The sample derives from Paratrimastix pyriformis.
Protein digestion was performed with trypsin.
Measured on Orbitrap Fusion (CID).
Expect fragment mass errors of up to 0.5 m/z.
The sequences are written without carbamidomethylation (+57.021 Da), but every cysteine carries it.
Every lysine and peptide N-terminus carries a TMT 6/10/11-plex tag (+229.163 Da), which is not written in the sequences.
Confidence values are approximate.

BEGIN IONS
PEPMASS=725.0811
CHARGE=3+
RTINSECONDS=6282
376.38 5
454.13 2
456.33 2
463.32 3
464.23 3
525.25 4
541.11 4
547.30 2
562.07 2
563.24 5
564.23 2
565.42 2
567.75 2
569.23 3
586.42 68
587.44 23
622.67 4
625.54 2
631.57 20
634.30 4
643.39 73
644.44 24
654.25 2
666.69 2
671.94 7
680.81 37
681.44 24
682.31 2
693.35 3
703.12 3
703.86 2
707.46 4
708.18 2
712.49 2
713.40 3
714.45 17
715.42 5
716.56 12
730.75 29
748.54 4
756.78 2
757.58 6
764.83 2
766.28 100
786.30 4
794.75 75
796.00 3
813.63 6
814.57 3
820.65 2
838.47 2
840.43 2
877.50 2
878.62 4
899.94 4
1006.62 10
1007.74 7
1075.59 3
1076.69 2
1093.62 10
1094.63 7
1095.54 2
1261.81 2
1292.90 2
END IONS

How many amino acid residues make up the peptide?
Residues: 17.

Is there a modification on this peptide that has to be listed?
No modifications to list.

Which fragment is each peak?
376.38 [y1], 541.11 [y9++], 547.30 [b8++], 563.24 [b3], 564.23 [b3 13C], 586.42 [y3], 587.44 [y3 13C], 625.54 [y4-H2O], 631.57 [b10++], 634.30 [b4], 643.39 [y4], 644.44 [y4 13C], 680.81 [b11++], 713.40 [y12++], 714.45 [y5], 715.42 [y5 13C], 730.75 [b12++], 748.54 [b5], 766.28 [b13++], 794.75 [b14++], 813.63 [y6], 814.57 [y6 13C], 877.50 [b6], 1006.62 [b7], 1007.74 [b7 13C], 1075.59 [b8-H2O], 1076.69 [b8-H2O 13C], 1093.62 [b8], 1094.63 [b8 13C]

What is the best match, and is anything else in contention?
#1 AYVANEESPAVVAGPLK [0.99]

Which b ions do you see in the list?
b3, b4, b5, b6, b7, b8, b10, b11, b12, b13 and b14.

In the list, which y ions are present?
y1, y3, y4, y5, y6, y9 and y12.